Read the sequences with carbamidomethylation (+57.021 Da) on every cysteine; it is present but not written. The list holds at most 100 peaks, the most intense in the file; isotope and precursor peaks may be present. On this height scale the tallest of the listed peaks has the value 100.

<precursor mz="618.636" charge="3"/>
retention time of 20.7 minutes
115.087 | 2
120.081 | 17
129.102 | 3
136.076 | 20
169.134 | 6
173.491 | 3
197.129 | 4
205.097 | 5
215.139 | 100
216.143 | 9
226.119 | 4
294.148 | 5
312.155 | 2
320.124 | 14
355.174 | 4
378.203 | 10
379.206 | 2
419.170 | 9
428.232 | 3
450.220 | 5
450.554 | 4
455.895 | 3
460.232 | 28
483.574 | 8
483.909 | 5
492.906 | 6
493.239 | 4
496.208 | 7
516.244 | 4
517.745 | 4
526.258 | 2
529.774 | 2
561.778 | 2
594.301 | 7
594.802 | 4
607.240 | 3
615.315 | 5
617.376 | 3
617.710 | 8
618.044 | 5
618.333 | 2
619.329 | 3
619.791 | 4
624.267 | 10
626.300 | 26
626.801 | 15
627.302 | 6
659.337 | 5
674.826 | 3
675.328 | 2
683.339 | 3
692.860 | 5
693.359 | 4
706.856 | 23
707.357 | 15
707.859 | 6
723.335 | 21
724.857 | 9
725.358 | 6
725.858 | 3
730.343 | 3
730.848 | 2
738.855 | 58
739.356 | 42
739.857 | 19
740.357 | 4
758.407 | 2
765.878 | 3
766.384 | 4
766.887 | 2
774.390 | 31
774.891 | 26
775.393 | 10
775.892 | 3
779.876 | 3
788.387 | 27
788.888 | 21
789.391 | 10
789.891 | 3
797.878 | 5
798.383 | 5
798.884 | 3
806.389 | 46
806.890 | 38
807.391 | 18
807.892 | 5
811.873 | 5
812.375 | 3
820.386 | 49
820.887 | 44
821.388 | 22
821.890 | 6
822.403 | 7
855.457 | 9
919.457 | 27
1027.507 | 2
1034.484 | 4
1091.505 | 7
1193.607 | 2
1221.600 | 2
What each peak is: 215.139 (y2 +PV); 378.203 (y3 +Y); 419.170 (b3 +RM[Oxidation]D); 526.258 (b8^2); 561.778 (b9^2 +A); 626.300 (b10^2 +E); 674.826 (b11^2 +P); 738.855 (b12^2 +Q); 820.386 (b13^2 +Y); 197.129 (y2-H2O); 355.174 (b3-CH4SO); 1034.484 (b8-NH3); 517.745 (b8-NH3^2); 730.343 (b12-NH3^2); 811.873 (b13-NH3^2); 136.076 (immonium Y); 216.143 (y2 M+1); 379.206 (y3 M+1); 626.801 (b10^2 M+1); 627.302 (b10^2 M+2); 675.328 (b11^2 M+1); 730.848 (b12-NH3^2 M+1); 739.356 (b12^2 M+1); 739.857 (b12^2 M+2); 740.357 (b12^2 M+3); 812.375 (b13-NH3^2 M+1); 820.887 (b13^2 M+1); 821.388 (b13^2 M+2); 821.890 (b13^2 M+3)
Peptide: RM[Oxidation]DERPIHAEPQYPV, very high, 99%
Bond coverage: 7 of 14
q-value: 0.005
Protein match: Cadherin-2 (CDH2, P19022)
Precursor neutral mass: 1852.886 Da
Termini: one end was not made by the enzyme
Stretches of unproven order: R1-D3, E4-H8, P14-V15

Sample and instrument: The analysed material came from Homo sapiens. Experimental condition: strain: SH-SY5Y; material: conditioned culture medium (secretome); genotype: wild type; medium: serum-free RPMI. For digestion, trypsin was used. Data were collected with HCD fragmentation on Orbitrap Fusion.